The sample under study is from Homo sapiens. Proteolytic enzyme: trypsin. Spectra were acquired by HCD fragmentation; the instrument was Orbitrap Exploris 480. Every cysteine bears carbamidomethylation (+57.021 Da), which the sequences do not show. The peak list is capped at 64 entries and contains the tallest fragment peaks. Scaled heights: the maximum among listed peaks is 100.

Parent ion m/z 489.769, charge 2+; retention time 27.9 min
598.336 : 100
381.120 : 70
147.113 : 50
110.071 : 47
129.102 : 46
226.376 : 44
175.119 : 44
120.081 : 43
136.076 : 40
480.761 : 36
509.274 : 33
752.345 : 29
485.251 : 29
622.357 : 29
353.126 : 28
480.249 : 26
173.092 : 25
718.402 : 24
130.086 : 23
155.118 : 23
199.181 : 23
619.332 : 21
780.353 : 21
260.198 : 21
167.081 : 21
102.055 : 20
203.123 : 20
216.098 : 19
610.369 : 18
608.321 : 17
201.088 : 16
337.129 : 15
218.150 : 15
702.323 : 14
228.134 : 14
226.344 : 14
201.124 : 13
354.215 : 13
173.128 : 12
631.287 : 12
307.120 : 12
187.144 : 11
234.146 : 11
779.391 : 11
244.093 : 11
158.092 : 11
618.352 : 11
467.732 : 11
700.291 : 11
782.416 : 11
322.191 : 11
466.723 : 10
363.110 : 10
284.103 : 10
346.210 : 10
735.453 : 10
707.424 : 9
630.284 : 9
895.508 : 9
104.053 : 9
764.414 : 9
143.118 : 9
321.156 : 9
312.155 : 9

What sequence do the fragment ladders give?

The neutral mass is 977.523 Da for the 2+ precursor at m/z 489.769.

The y series is read from the C-terminus and starts from water plus a proton (19.018):
y1 147.113: +128.095 = K
y2 218.150: +71.037 = A
y3 346.210: +128.060 = Q
y4 509.274: +163.064 = Y
y5 622.357: +113.083 = L/I
Delta (MH+ - last y): 356.17 = an open gap

From these steps alone: <356.17>LYQAK. L is written for L/I.

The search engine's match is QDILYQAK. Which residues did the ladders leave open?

356.17 Da is QDI, whose residues add up to 356.170.
Total: 977.518 Da calculated, 977.523 Da from the precursor.

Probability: 99%
Identified fragments:
* 129.102 = y1-18
* 130.086 = y1-17
* 136.076 = immonium Y
* 147.113 = y1
* 201.124 = y2-17
* 216.098 = a2
* 218.150 = y2
* 244.093 = b2
* 346.210 = y3
* 480.761 = precursor-18^2
* 509.274 = y4
* 622.357 = y5